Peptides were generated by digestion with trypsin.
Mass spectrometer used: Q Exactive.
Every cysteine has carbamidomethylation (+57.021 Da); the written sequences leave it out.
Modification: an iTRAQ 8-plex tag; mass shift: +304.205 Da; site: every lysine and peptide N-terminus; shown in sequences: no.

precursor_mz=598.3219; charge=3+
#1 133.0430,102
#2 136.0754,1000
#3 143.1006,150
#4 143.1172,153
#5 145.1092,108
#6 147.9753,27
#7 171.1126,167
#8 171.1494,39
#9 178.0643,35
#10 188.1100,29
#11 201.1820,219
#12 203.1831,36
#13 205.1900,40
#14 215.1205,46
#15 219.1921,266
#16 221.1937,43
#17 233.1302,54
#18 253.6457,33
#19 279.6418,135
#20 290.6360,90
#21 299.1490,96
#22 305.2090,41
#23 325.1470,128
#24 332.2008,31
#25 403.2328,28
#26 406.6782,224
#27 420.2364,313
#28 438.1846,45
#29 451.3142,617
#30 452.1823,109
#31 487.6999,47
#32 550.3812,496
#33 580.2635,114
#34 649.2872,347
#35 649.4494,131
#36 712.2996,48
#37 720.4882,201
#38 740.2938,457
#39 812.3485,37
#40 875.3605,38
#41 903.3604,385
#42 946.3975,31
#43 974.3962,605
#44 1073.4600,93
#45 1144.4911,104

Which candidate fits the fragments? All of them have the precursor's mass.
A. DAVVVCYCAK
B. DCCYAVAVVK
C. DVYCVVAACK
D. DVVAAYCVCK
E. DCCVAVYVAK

The answer is B. Looking at matched b and y ions, we get 2 for A, 11 for B, 2 for C, 2 for D and 4 for E.

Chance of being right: 99%
Identified fragments: Y immonium at 136.0754 | y1 at 451.3142 | b5 at 974.3962 | y2 at 550.3812 | b3 at 740.2938 | b4 at 903.3604 | b1 at 420.2364 | y4 at 720.4882 | int(AV) at 171.1126 | int(AV-CO) at 143.1172 | y3 at 649.4494 | b2 at 580.2635 | b7 at 1144.4911 | C(cam) immonium at 133.0430 | b6 at 1073.4600 | a3 at 712.2996 | cleaved tag at 305.2090 | a4 at 875.3605 | a5 at 946.3975